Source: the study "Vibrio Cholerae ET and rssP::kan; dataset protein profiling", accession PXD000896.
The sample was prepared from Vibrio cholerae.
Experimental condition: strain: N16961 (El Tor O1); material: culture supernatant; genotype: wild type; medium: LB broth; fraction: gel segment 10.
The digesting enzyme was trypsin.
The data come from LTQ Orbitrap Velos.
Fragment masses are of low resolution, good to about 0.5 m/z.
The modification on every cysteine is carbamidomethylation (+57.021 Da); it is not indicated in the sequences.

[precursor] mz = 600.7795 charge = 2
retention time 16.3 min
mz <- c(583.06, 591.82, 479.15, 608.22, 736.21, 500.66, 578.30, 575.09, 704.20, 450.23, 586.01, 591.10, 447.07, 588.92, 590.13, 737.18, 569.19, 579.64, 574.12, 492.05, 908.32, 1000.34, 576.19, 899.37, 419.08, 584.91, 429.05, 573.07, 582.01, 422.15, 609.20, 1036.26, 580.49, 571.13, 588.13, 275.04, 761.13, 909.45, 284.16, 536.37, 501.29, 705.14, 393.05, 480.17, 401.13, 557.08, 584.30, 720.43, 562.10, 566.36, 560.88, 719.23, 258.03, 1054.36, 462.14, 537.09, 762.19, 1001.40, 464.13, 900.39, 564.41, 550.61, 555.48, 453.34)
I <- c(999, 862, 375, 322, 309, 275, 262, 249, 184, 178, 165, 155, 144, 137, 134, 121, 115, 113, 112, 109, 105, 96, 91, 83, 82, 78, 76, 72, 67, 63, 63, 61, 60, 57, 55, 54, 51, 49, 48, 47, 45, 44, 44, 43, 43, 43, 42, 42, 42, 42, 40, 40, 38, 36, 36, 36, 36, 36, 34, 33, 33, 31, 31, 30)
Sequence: EATYQEGFQK [99%]
Modified residues: none
Elemental formula: C53H77N13O19
Share of listed intensity explained: 52%
Bonds covered: 7 of 9
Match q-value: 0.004
Observed mass: 1199.544 Da
Residues whose order the peaks leave open: E1-A2, Q9-K10
Peak labels: 591.82: prec-H2O++ | 479.15: y4 | 608.22: y5 | 736.21: y6 | 500.66: y8++ | 575.09: b5-H2O | 704.20: b6-H2O | 450.23: y7++ | 447.07: b4-H2O | 737.18: y6 13C | 908.32: b8-H2O | 1000.34: y8 | 899.37: y7 | 422.15: y3 | 609.20: y5 13C | 1036.26: b9-H2O | 275.04: y2 | 761.13: b7-H2O | 909.45: b8-H2O 13C | 284.16: b3-H2O | 480.17: y4 13C | 719.23: y6-NH3 | 258.03: y2-NH3 | 462.14: y4-NH3 | 1001.40: y8 13C | 900.39: y7 13C